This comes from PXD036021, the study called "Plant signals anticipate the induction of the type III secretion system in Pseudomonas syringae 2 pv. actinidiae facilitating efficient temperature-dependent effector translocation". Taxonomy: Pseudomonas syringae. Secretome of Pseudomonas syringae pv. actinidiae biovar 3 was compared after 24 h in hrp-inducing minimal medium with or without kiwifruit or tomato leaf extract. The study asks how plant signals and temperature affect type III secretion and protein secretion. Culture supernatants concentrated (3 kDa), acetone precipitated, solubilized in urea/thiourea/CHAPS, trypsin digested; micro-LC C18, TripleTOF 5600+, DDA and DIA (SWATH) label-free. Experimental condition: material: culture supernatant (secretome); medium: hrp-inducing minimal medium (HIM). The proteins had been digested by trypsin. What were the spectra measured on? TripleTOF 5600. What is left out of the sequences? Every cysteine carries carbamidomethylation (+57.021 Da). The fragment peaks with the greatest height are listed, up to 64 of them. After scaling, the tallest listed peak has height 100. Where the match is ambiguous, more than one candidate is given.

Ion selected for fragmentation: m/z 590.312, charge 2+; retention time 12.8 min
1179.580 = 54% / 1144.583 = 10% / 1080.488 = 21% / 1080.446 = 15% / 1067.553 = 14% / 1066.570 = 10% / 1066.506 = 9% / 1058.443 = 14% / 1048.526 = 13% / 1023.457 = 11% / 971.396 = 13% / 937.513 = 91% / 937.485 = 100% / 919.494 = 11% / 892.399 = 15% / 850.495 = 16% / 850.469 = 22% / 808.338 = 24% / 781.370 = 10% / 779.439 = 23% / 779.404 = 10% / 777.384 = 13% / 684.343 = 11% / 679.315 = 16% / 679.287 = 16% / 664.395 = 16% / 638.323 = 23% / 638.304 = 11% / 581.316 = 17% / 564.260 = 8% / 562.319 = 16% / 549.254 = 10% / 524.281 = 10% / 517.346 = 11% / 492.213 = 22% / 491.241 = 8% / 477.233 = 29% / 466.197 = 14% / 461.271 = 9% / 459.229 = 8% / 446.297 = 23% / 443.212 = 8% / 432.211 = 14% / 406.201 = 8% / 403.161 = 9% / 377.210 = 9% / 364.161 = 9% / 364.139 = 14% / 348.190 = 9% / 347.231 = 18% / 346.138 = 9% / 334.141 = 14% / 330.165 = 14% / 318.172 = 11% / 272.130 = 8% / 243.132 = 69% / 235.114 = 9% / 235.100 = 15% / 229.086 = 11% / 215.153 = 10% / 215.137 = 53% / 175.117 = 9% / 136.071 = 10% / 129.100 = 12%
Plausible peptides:
- LESADFAVLSK - 90%
Modified residues: none
Calculated monoisotopic mass: 1178.6183 Da
Bond coverage: 6 of 10
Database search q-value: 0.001
Residues the ladder does not order: L1-E2, F6-A7, L9-K11
Assigned peaks:
y3+: 347.231
y4+: 446.297
y6+: 664.395
y7+: 779.439
y8+: 850.469
y9+: 937.485
b2+: 243.132
b3+: 330.165
y9-H2O+: 919.494
y10-H2O+: 1048.526
a2+: 215.137
precursor-H2O++: 581.316
ADF internal: 334.141